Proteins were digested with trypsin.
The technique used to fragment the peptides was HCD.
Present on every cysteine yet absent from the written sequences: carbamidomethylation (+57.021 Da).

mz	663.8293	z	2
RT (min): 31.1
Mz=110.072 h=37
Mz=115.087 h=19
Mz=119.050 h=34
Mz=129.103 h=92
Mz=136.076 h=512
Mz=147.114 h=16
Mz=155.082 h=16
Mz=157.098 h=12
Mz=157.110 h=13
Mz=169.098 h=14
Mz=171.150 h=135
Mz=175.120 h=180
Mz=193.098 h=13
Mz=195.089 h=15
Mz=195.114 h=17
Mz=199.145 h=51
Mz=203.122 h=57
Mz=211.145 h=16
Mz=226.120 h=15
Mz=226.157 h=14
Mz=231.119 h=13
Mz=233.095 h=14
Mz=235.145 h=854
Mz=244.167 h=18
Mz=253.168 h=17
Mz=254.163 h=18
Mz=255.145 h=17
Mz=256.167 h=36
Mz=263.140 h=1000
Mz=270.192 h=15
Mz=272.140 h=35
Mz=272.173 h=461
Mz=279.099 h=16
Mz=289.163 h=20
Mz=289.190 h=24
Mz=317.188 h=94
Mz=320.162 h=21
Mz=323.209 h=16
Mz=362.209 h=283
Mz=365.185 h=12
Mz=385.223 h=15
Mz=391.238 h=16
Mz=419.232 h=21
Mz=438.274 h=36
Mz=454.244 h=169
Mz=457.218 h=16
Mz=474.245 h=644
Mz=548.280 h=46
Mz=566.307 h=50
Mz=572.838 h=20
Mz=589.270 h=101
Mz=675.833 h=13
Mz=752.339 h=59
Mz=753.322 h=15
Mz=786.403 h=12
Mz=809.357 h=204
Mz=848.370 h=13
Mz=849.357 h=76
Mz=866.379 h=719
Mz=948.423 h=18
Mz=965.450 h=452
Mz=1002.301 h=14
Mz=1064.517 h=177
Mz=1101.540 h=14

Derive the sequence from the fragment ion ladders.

The precursor ion (m/z 663.8293, charge 2+) has a neutral mass of 1325.644 Da.

y ladder, starting at 19.018 for water plus a proton, read from the C-terminus:
y1 175.120: +156.102 = R
y2 289.163: +114.043 = N
y4 474.245: +185.082 = maybe A + N, or G + Q; order not shown
y5 589.270: +115.025 = D
y6 752.339: +163.069 = Y
y7 809.357: +57.018 = G
y8 866.379: +57.022 = G
y9 965.450: +99.071 = V
y10 1064.517: +99.067 = V
The whole peptide (MH+) lies 262.13 above the last y ion, matching maybe V + Y; order not shown

b ladder, read from the N-terminal end, beginning with a proton (1.007):
b2 263.140: +262.133 = maybe V + Y; order not shown
b3 362.209: +99.069 = V

Result: <262.133>VVGGYD<185.082>NR, incomplete where a mass is shown.

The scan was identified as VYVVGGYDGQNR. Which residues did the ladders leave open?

VY accounts for the 262.133 gap (calc. 262.132).
GQ accounts for the 185.082 gap (calc. 185.080).
The whole peptide comes to 1325.636 Da, against 1325.644 measured.

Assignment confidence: secure, 99%
Annotated peaks: 129.10 is int. VG-CO; 136.08 is immonium Y; 157.10 is int. VG; 157.11 is y1-H2O; 171.15 is int. VV-CO; 175.12 is y1; 199.15 is int. VV; 235.15 is a2; 256.17 is int. VVG; 263.14 is b2; 272.14 is y2-NH3; 279.10 is int. YD; 289.16 is y2; 362.21 is b3; 419.23 is int. YVVG; 457.22 is y4-NH3; 474.25 is y4; 589.27 is y5; 752.34 is y6; 809.36 is y7; 848.37 is y8-H2O; 849.36 is y8-NH3; 866.38 is y8; 948.42 is y9-NH3; 965.45 is y9; 1064.52 is y10